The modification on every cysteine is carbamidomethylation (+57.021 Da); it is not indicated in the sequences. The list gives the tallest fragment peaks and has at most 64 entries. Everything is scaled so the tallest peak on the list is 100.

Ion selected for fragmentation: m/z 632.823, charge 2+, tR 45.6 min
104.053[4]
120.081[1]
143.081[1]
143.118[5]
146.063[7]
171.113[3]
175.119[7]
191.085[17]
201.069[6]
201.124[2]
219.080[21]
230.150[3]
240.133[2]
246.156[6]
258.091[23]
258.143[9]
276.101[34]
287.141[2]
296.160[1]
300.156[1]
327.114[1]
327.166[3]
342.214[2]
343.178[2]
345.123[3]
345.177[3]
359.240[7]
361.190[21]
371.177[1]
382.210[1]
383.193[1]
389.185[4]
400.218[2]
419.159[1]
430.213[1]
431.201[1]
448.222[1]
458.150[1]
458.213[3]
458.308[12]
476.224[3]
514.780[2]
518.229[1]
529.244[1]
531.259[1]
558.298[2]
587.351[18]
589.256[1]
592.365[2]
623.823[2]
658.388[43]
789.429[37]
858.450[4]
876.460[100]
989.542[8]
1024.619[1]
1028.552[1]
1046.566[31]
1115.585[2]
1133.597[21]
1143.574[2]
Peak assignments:
175.119 → y1
246.156 → y2
359.240 → y3
458.308 → y4
587.351 → y5
658.388 → y6
789.429 → y7
876.460 → y8
989.542 → y9
1046.566 → y10
1133.597 → y11
219.080 → b2
276.101 → b3
389.185 → b4
342.214 → y3-NH3
858.450 → y8-H2O
1028.552 → y10-H2O
514.780 → y10-H2O 2+
1115.585 → y11-H2O
558.298 → y11-H2O 2+
201.069 → b2-H2O
258.091 → b3-H2O
371.177 → b4-H2O
191.085 → a2
361.190 → a4
623.823 → precursor-H2O 2+
143.118 → internal-GL-CO
171.113 → internal-GL
201.124 → internal-LS
240.133 → internal-SGL-H2O
258.143 → internal-SGL
300.156 → internal-AEV
345.177 → internal-SGLS
419.159 → internal-SMAE
104.053 → imm. M
Suggested sequence: MSGLSMAEVLAR - very strong
Modifications: none
Chemical formula: C52H93N15O17S2
Theoretical neutral mass: 1263.6315 Da
Share of listed intensity explained: 90%
Backbone bonds with an ion: 11 of 11
Measured neutral mass: 1263.631 Da

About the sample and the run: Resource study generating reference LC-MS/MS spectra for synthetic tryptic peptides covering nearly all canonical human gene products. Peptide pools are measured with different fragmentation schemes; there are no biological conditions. Conditions of this sample: run type: standard. The experiment used HCD for fragmentation. Source: synthetic peptides.